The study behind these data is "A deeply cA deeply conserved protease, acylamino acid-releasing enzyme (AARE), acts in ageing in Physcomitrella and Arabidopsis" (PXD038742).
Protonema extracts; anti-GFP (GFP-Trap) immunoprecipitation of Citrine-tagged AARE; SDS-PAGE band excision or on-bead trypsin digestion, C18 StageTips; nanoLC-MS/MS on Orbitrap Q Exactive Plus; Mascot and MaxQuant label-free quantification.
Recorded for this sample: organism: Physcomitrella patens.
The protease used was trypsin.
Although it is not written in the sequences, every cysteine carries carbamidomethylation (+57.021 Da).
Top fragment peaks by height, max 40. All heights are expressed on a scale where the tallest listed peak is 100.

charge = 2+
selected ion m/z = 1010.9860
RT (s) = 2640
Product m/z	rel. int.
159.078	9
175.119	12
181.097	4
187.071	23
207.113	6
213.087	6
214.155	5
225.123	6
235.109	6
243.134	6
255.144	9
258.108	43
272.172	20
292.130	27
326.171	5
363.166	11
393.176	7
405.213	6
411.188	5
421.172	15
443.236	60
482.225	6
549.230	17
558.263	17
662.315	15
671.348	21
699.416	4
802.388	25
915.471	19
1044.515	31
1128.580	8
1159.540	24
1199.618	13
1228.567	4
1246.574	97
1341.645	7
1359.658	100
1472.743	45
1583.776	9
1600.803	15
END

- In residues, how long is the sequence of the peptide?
  Length: 18 residues.

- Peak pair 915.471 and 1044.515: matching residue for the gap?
  It works out to 129.044, which fits glutamate (E) (residue mass 129.043).

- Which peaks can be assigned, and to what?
  159.078 (a2); 175.119 (y1); 187.071 (b2); 207.113 (internal-AY-CO); 225.123 (internal-EL-H2O); 235.109 (internal-AY); 243.134 (internal-EL); 255.144 (y2-NH3); 258.108 (b3); 272.172 (y2); 292.130 (internal-YQ); 363.166 (internal-AYQ); 393.176 (a4); 405.213 (internal-YQI); 421.172 (b4); 443.236 (y4); 549.230 (b5); 558.263 (y5); 662.315 (b6); 671.348 (y6); 802.388 (y7); 915.471 (y8); 1044.515 (y9); 1159.540 (y10); 1228.567 (y11-H2O); 1246.574 (y11); 1341.645 (y12-H2O); 1359.658 (y12); 1472.743 (y13); 1583.776 (y14-NH3); 1600.803 (y14)

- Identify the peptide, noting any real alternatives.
  DAAYQIISDELMLDGNPR, near certain

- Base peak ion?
  You are looking at y12 at m/z 1359.658, which corresponds to the last 12 residues (ISDELMLDGNPR), charge 1+.

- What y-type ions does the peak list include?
  y1, y2, y4, y5, y6, y7, y8, y9, y10, y11, y12, y13 and y14.